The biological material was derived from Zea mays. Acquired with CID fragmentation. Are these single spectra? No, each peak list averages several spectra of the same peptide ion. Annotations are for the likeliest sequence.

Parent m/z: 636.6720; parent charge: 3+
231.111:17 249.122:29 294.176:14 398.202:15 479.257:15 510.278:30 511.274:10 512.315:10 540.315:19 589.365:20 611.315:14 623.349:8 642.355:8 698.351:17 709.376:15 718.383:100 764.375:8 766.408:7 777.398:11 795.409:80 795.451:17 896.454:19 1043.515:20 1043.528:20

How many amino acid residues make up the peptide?
17 residues.

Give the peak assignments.
  510.278 y4
  611.315 y5
  698.351 y6
  795.409 y7
  398.202 y7(2+)
  896.454 y8
  1043.528 y9
  718.383 y13(2+)
  766.408 b7
  777.398 y7-H2O
  709.376 y13-H2O(2+)
  249.122 a2
  294.176 int PVP
  540.315 int PPVVF
  589.365 int PVPPVV
  511.274 y4 M+1

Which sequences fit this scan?
#1 EFPVPPVVFTPSTPTHR (almost certain, 99%)

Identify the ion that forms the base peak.
The m/z 718.383 peak is y13(2+), meaning the last 13 residues (PPVVFTPSTPTHR), charge 2+.

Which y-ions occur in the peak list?
y4, y5, y6, y7, y8, y9 and y13.

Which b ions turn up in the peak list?
b7.